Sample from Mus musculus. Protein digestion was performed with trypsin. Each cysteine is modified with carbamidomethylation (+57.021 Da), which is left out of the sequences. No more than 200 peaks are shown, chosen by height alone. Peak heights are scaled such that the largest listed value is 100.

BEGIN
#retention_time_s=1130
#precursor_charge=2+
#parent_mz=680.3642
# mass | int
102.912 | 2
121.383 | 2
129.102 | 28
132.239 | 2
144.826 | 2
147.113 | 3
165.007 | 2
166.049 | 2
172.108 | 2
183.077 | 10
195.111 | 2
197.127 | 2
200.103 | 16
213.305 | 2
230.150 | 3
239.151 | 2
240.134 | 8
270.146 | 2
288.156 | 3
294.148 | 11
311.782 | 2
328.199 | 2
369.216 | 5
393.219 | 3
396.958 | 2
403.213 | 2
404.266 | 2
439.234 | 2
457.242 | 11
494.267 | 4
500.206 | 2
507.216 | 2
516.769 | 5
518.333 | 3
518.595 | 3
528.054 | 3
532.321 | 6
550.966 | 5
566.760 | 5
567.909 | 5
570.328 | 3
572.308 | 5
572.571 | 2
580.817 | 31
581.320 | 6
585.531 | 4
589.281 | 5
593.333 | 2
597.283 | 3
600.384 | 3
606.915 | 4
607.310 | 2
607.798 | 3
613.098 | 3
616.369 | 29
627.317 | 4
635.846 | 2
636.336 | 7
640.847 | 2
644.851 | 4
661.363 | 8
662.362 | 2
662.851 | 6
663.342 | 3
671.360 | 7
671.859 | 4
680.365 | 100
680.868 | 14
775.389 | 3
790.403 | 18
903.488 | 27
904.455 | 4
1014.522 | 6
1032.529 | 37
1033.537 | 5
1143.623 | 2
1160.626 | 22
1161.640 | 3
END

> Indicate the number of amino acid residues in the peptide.
11 residues in total.

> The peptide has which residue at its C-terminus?
Lysine (K).

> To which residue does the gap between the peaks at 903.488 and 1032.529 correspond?
For a gap of 129.041, the match is glutamate (E), with residue mass 129.043.

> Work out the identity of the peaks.
147.113 y1 +K
404.266 y3 +TR
532.321 y4 +Q
661.363 y5 +E
790.403 y6 +E
903.488 y7 +L
1032.529 y8 +E
516.769 y8²⁺
1160.626 y9 +K
580.817 y9²⁺
644.851 y10²⁺ +Q
200.103 b2 +AQ
328.199 b3 +K
457.242 b4 +E
570.328 b5 +L
607.310 b10²⁺
129.102 y1-H2O
1014.522 y8-H2O
572.308 y9-NH3²⁺
635.846 y10-H2O²⁺
636.336 y10-NH3²⁺
183.077 b2-NH3
439.234 b4-H2O
172.108 a2
671.360 prec-H2O²⁺
680.365 prec²⁺
581.320 y9²⁺+i
662.362 y5+i
671.859 prec-H2O²⁺+i
680.868 prec²⁺+i
1033.537 y8+i

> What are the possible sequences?
AQKELEEQTRK
Probability: 99%

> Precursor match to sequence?
The mass error is -1.1 ppm, as the calculated m/z is 680.3650.

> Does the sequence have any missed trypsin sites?
2 skipped, after K3 and R10.